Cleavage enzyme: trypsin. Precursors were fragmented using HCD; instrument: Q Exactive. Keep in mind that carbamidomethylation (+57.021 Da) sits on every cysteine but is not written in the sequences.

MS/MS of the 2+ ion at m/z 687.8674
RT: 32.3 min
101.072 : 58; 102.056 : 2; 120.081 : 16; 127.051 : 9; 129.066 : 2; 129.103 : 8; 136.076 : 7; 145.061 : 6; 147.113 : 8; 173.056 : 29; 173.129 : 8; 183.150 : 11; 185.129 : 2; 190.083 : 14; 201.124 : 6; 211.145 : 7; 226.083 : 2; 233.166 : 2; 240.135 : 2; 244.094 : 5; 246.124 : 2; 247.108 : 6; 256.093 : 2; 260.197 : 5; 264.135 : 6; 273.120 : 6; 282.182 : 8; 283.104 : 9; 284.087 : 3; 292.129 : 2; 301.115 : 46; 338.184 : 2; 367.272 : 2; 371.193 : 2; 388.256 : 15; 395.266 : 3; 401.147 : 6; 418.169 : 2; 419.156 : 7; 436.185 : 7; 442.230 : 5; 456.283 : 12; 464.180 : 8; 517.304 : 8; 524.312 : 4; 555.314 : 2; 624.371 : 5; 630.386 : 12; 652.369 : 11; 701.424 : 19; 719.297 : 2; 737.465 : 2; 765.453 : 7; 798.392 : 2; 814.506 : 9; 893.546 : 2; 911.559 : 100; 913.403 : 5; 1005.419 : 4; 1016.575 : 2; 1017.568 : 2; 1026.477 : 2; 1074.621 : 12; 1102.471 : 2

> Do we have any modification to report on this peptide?
Nope.

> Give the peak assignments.
y1 147.11; y2 260.20; y4 388.26; y5 517.30; y6 630.39; y7 701.42; y8 814.51; y9 911.56; y9^2 456.28; y10 1074.62; b2 173.06; b3 301.12; b4 464.18; y1-H2O 129.10; y9-H2O 893.55; b3-H2O 283.10; b3-NH3 284.09; a2 145.06; a3 273.12; a4 436.19; internal-GA 129.07; internal-PI-CO 183.15; internal-IA 185.13; internal-PI 211.15; internal-DQ 244.09; internal-QY-CO 264.14; internal-PIA 282.18; internal-QY 292.13; internal-ALEG 371.19; internal-PIAL 395.27; internal-PIALE 524.31; Imm-Q 101.07; Imm-E 102.06; Imm-Y 136.08

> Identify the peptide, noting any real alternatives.
GDQYPIALEGALK - very high

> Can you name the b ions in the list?
b2, b3 and b4.

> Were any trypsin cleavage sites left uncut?
No, none.